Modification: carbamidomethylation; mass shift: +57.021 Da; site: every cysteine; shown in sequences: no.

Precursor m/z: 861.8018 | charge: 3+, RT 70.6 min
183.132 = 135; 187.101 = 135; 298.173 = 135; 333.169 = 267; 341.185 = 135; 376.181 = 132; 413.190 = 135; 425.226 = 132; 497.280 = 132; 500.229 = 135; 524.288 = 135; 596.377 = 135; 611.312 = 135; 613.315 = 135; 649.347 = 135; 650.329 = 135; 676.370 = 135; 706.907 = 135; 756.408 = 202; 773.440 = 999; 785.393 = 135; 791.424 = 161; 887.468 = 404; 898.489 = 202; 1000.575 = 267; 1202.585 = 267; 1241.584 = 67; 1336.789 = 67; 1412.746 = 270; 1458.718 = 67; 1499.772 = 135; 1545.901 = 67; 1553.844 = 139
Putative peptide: SVASIGGNIITASPISDLNPVLMASR [0.90]
Chemical formula: C111H191N31O37S
Monoisotopic mass: 2582.3738 Da
Explained intensity: 58%
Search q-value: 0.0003
Peaks accounted for:
773.440 y7
887.468 y8
1412.746 y13
1000.575 y9
1202.585 y11
756.408 y7-NH3
1553.844 y15-NH3
187.101 b2
298.173 int(SPI)
649.347 y12-H2O^2+
676.370 y6
706.907 y13^2+
1499.772 y14
497.280 b6-H2O

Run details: Digestion enzyme: trypsin.